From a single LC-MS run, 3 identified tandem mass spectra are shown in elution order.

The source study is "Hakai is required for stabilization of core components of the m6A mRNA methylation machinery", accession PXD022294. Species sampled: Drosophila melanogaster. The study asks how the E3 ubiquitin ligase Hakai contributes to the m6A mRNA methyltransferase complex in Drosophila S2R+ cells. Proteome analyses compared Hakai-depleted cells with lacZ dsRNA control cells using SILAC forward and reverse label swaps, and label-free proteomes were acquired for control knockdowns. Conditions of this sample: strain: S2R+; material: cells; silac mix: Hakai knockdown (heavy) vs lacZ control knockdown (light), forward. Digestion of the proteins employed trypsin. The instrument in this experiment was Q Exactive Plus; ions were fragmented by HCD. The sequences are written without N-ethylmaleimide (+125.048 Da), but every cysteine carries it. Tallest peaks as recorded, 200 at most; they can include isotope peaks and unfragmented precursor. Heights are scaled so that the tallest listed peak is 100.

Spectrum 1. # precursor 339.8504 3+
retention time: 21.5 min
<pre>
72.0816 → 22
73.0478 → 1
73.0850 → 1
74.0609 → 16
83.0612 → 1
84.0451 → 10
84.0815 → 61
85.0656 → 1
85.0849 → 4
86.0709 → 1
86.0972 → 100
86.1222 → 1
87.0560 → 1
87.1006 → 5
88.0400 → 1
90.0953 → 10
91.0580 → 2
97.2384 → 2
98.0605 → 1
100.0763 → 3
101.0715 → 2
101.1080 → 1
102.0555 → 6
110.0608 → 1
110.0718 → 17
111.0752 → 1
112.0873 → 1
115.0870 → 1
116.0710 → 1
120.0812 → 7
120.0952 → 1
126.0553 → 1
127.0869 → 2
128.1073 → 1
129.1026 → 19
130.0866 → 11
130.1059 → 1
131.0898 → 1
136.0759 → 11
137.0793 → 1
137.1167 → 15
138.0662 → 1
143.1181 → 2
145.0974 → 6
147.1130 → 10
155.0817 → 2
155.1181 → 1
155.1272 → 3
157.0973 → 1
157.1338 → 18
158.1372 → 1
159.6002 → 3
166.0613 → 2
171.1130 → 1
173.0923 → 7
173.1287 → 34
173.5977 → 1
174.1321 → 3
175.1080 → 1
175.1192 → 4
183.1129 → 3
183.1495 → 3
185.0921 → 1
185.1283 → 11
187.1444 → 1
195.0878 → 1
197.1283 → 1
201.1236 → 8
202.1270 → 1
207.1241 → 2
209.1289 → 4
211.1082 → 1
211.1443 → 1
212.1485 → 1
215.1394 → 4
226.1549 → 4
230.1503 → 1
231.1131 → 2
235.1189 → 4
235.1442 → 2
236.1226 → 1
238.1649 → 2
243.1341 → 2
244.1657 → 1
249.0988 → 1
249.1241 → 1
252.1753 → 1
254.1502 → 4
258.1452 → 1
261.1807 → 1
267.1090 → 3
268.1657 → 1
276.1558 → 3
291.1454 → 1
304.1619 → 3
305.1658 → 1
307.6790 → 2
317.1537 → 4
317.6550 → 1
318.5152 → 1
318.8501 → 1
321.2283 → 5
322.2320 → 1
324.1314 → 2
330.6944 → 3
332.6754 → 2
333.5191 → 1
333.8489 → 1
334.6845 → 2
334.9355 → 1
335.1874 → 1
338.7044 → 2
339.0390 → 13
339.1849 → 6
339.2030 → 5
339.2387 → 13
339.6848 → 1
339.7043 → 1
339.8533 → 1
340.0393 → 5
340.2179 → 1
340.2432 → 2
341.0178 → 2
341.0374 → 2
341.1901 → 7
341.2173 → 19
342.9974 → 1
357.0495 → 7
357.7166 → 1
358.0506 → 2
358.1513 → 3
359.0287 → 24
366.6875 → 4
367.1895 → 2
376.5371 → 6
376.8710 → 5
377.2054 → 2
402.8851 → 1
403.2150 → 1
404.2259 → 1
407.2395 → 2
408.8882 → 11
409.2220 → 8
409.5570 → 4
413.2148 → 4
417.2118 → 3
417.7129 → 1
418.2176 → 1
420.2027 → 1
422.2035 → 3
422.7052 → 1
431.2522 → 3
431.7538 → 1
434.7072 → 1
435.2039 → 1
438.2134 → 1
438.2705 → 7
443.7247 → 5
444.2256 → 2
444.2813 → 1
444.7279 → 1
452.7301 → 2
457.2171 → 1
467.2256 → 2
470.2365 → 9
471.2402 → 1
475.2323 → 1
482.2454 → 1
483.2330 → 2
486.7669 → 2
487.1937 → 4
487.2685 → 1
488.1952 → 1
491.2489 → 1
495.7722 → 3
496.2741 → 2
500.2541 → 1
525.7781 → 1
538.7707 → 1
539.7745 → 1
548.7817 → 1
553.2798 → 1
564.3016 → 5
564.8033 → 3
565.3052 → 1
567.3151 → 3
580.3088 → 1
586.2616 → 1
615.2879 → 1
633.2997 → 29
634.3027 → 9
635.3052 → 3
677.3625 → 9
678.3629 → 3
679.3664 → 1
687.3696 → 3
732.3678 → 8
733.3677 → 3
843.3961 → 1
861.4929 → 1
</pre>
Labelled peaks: 147.1130 is y1 +K | 74.0609 is y1++ | 276.1558 is y2 +E | 413.2148 is y3 +H | 470.2365 is y4 +G | 633.2997 is y5 +Y | 317.1537 is y5++ | 732.3678 is y6 +V | 366.6875 is y6++ | 417.2118 is y7++ +T | 452.7301 is y8++ +A | 185.1283 is b2 +LA | 129.1026 is y1-H2O | 130.0866 is y1-NH3 | 258.1452 is y2-H2O | 615.2879 is y5-H2O | 443.7247 is y8-H2O++ | 268.1657 is b3-H2O | 157.1338 is a2 | 333.8489 is p-H2O+++ | 339.8533 is p+++ | 145.0974 is int AT-CO | 155.0817 is int AT-H2O | 173.0923 is int AT | 173.1287 is int TV-CO | 183.1129 is int TV-H2O | 195.0878 is int GH | 201.1236 is int TV | 249.0988 is int HE-H2O | 267.1090 is int HE | 324.1314 is int GHE | 358.1513 is int YGH | 457.2171 is int VYGH | 487.1937 is int YGHE | 72.0816 is imm(V) | 84.0451 is imm(E-H2O) | 84.0815 is imm(K-NH3) | 86.0972 is imm(L/I) | 101.1080 is imm(K) | 102.0555 is imm(E) | 110.0718 is imm(H) | 136.0759 is imm(Y) | 73.0850 is imm(V) isotope | 85.0849 is imm(K-NH3) isotope | 87.1006 is imm(L/I) isotope | 111.0752 is imm(H) isotope | 130.1059 is y1-H2O isotope | 131.0898 is y1-NH3 isotope | 137.0793 is imm(Y) isotope | 158.1372 is a2 isotope | 174.1321 is int TV-CO isotope | 202.1270 is int TV isotope | 317.6550 is y5++ isotope | 367.1895 is y6++ isotope | 417.7129 is y7++ isotope | 444.2256 is y8-H2O++ isotope | 444.7279 is y8-H2O++ 2nd isotope | 471.2402 is y4 isotope | 488.1952 is int YGHE isotope | 634.3027 is y5 isotope | 635.3052 is y5 2nd isotope | 733.3677 is y6 isotope
Ranking:
1. LATVYGHEK | 99%
Modifications: none | Residues whose order the peaks leave open: none

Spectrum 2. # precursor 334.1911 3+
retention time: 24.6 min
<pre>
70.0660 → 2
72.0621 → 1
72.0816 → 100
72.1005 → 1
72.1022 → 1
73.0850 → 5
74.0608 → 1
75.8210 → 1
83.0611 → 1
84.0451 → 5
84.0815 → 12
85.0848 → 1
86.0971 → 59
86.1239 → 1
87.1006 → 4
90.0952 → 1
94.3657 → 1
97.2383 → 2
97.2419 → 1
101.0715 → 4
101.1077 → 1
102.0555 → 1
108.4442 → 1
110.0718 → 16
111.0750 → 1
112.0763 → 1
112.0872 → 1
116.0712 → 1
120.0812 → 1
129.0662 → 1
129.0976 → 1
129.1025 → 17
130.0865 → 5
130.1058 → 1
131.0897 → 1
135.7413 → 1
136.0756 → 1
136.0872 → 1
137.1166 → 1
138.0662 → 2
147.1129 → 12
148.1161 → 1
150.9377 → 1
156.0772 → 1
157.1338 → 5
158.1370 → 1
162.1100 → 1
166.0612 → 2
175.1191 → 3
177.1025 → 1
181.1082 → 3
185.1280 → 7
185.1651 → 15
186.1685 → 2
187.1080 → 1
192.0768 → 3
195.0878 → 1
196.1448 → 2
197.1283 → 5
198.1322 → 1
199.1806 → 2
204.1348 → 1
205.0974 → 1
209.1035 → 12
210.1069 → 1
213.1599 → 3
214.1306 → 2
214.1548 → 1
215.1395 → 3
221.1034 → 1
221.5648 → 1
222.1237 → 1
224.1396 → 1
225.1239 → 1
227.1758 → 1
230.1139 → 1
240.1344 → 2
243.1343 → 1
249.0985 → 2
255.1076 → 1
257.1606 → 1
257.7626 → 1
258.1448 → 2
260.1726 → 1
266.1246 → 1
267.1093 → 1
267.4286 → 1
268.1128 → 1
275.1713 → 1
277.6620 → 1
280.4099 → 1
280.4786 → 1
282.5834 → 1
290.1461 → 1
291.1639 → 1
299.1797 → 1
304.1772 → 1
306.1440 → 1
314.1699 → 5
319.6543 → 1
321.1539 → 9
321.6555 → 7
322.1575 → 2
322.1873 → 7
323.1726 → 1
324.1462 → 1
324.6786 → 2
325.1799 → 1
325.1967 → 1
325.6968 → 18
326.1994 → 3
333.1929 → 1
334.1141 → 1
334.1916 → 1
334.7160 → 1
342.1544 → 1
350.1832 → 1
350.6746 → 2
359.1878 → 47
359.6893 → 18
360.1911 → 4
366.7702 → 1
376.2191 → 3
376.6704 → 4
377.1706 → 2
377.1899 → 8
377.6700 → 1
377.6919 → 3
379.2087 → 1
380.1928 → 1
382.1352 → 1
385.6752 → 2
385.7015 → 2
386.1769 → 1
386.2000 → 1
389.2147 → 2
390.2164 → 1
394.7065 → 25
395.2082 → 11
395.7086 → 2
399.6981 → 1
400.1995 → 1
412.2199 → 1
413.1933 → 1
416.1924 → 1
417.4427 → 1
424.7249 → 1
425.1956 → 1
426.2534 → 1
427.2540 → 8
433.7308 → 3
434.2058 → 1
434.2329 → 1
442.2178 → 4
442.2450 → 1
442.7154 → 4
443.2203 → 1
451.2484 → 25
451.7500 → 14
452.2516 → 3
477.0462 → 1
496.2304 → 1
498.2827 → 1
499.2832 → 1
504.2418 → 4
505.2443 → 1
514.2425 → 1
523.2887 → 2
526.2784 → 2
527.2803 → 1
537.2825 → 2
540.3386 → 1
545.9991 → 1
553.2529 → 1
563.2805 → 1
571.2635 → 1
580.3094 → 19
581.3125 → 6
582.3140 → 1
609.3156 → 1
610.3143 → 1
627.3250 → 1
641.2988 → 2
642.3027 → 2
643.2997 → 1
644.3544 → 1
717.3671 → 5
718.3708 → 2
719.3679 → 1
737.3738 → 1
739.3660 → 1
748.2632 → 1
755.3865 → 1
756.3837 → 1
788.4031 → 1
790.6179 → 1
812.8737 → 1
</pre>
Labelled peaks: 147.1129 is y1 +K | 74.0608 is y1++ | 275.1713 is y2 +Q | 376.2191 is y3 +T | 523.2887 is y4 +F | 580.3094 is y5 +G | 717.3671 is y6 +H | 359.1878 is y6++ | 788.4031 is y7 +A | 394.7065 is y7++ | 451.2484 is y8++ +L | 213.1599 is b2 +VL | 129.1025 is y1-H2O | 130.0865 is y1-NH3 | 257.1606 is y2-H2O | 258.1448 is y2-NH3 | 563.2805 is y5-NH3 | 350.1832 is y6-H2O++ | 350.6746 is y6-NH3++ | 385.7015 is y7-H2O++ | 442.2450 is y8-H2O++ | 185.1651 is a2 | 334.1916 is p+++ | 157.1338 is int LA-CO | 177.1025 is int GF-CO | 181.1082 is int AH-CO | 185.1280 is int LA | 195.0878 is int HG | 205.0974 is int GF | 209.1035 is int AH | 230.1139 is int TQ | 266.1246 is int AHG | 306.1440 is int GFT | 322.1873 is int LAH | 342.1544 is int HGF | 379.2087 is int LAHG | 413.1933 is int AHGF | 434.2058 is int GFTQ | 72.0816 is imm(V) | 84.0451 is imm(Q-NH3) | 84.0815 is imm(K-NH3) | 86.0971 is imm(L/I) | 101.0715 is imm(Q) | 101.1077 is imm(K) | 110.0718 is imm(H) | 120.0812 is imm(F) | 73.0850 is imm(V) isotope | 85.0848 is imm(K-NH3) isotope | 87.1006 is imm(L/I) isotope | 111.0750 is imm(H) isotope | 130.1058 is y1-H2O isotope | 131.0897 is y1-NH3 isotope | 148.1161 is y1 isotope | 158.1370 is int LA-CO isotope | 186.1685 is a2 isotope | 210.1069 is int AH isotope | 359.6893 is y6++ isotope | 360.1911 is y6++ 2nd isotope | 386.2000 is y7-H2O++ isotope | 395.2082 is y7++ isotope | 395.7086 is y7++ 2nd isotope | 451.7500 is y8++ isotope | 452.2516 is y8++ 2nd isotope | 581.3125 is y5 isotope | 582.3140 is y5 2nd isotope | 718.3708 is y6 isotope | 719.3679 is y6 2nd isotope
Ranking:
1. VLAHGFTQK | 99%
Modifications: none | Residues whose order the peaks leave open: none

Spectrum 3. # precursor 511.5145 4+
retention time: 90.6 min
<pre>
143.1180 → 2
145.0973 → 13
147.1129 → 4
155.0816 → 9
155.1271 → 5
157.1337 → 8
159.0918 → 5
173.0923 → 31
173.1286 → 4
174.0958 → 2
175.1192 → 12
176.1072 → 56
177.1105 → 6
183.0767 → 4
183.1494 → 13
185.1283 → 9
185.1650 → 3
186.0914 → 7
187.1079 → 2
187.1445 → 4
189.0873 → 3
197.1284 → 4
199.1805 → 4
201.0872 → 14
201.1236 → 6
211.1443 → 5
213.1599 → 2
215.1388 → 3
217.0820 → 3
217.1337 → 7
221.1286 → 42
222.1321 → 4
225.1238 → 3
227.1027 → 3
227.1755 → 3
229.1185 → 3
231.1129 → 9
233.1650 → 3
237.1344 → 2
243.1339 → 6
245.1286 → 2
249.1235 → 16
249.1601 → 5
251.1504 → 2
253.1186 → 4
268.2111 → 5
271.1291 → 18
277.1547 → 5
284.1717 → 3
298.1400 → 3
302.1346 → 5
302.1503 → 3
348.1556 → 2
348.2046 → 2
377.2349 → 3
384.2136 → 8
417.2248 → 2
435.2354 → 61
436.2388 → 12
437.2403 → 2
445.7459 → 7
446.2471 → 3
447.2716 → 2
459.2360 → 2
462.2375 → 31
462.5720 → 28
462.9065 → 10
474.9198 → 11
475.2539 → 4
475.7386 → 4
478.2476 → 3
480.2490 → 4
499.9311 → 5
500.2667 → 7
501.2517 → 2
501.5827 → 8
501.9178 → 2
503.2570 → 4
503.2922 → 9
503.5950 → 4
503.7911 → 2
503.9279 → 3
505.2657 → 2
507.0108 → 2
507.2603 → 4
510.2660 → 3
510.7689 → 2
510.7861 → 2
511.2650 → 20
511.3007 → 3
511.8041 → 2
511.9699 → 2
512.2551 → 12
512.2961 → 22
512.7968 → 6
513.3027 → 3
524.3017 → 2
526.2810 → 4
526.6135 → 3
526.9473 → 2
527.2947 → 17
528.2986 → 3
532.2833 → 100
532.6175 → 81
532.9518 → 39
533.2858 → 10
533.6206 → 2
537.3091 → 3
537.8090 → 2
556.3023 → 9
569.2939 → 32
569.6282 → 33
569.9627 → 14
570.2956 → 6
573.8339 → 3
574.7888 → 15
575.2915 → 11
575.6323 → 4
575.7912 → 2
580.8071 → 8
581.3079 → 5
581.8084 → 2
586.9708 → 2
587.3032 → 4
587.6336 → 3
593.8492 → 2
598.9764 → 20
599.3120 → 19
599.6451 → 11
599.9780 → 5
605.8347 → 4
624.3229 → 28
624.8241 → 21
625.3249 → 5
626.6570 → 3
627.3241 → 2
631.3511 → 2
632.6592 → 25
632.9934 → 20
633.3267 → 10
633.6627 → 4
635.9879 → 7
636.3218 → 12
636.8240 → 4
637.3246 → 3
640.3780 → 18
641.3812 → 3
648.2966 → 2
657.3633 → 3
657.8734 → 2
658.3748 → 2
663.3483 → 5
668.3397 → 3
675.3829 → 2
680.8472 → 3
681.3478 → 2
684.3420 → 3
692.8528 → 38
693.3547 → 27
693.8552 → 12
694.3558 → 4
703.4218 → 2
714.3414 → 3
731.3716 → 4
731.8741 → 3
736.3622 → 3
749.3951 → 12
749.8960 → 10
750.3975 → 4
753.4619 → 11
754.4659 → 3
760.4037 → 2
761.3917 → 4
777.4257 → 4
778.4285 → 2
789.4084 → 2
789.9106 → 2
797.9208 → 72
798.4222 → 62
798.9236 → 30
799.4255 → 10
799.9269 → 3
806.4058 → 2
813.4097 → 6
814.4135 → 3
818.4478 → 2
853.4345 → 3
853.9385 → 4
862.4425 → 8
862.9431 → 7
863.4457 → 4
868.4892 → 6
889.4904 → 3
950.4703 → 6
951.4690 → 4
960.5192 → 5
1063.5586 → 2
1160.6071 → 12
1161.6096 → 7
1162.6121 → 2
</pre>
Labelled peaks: 175.1192 is y1 +R | 435.2354 is y3 +PY | 445.7459 is y7++ | 574.7888 is y9++ +EE | 624.3229 is y10++ +V | 692.8528 is y11++ +H | 462.2375 is y11+++ | 749.3951 is y12++ +L | 499.9311 is y12+++ | 797.9208 is y13++ +P | 532.2833 is y13+++ | 862.4425 is y14++ +E | 598.9764 is y15+++ +A | 632.6592 is y16+++ +T | 249.1235 is b2 +FT | 853.4345 is b15++ | 569.2939 is b15+++ | 417.2248 is y3-H2O | 684.3420 is y11-NH3++ | 789.4084 is y13-NH3++ | 231.1129 is b2-H2O | 302.1503 is b3-H2O | 221.1286 is a2 | 507.0108 is p-H2O++++ | 507.2603 is p-NH3++++ | 145.0973 is int TA-CO | 155.0816 is int TA-H2O | 157.1337 is int AI-CO | 173.0923 is int TA | 183.0767 is int AE-H2O | 183.1494 is int PL-CO | 185.1283 is int AI | 201.0872 is int AE | 201.1236 is int VE-CO | 211.1443 is int PL | 227.1027 is int EP | 229.1185 is int VE | 237.1344 is int HV | 251.1504 is int LH | 298.1400 is int AEP | 302.1346 is int TAE | 348.2046 is int PLH | 447.2716 is int PLHV | 174.0958 is int TA isotope | 222.1321 is a2 isotope | 436.2388 is y3 isotope | 437.2403 is y3 2nd isotope | 446.2471 is y7++ isotope | 462.5720 is y11+++ isotope | 462.9065 is y11+++ 2nd isotope | 500.2667 is y12+++ isotope | 532.6175 is y13+++ isotope | 532.9518 is y13+++ 2nd isotope | 533.2858 is y13+++ 3rd isotope | 569.6282 is b15+++ isotope | 569.9627 is b15+++ 2nd isotope | 570.2956 is b15+++ 3rd isotope | 575.2915 is y9++ isotope | 575.7912 is y9++ 2nd isotope | 599.3120 is y15+++ isotope | 599.6451 is y15+++ 2nd isotope | 599.9780 is y15+++ 3rd isotope | 624.8241 is y10++ isotope | 625.3249 is y10++ 2nd isotope | 632.9934 is y16+++ isotope | 633.3267 is y16+++ 2nd isotope | 633.6627 is y16+++ 3rd isotope | 693.3547 is y11++ isotope | 693.8552 is y11++ 2nd isotope | 694.3558 is y11++ 3rd isotope | 749.8960 is y12++ isotope | 750.3975 is y12++ 2nd isotope | 789.9106 is y13-NH3++ isotope | 798.4222 is y13++ isotope | 798.9236 is y13++ 2nd isotope | 799.4255 is y13++ 3rd isotope | 853.9385 is b15++ isotope | 862.9431 is y14++ isotope | 863.4457 is y14++ 2nd isotope
Ranking:
1. FTAEPLHVEEAIRDPYR | 99%
Modifications: none | Residues whose order the peaks leave open: A11-D14